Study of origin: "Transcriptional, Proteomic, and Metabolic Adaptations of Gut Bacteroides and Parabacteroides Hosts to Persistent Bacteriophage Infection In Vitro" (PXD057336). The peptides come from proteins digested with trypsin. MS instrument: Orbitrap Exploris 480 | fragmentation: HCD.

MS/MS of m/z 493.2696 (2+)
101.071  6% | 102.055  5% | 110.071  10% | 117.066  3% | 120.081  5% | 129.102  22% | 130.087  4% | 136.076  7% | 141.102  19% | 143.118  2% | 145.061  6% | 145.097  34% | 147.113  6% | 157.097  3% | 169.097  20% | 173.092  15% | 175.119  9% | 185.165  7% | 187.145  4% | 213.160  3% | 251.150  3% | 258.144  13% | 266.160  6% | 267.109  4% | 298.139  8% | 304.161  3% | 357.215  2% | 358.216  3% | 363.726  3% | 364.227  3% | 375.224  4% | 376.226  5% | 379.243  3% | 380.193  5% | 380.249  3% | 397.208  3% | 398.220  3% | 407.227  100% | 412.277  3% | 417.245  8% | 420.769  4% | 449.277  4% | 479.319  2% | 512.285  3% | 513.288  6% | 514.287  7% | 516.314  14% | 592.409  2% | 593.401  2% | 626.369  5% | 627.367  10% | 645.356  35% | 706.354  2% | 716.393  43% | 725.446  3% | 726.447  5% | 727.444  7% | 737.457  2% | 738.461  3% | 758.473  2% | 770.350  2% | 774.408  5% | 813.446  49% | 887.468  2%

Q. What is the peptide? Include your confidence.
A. TAPAEVLER
Confidence: 99%

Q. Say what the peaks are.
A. y1 175.12, y2 304.16, y3 417.25, y4 516.31, y5 645.36, y6 716.39, y7 813.45, y7++ 407.23, b2 173.09, y7-H2O++ 398.22, a2 145.10, internal AP-CO 141.10, internal AP 169.10, internal VL-CO 185.17, internal VL 213.16, internal PAE 298.14, internal PAEV 397.21, immonium E 102.06

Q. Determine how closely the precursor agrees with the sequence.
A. The computed m/z is 493.2693; the error is therefore +0.6 ppm.

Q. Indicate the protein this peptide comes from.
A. Glycerate dehydrogenase (hprA, A0A6N2SLX6, Bacteroides intestinalis), residues 33 to 41; it is shared, with other genes numbering 6.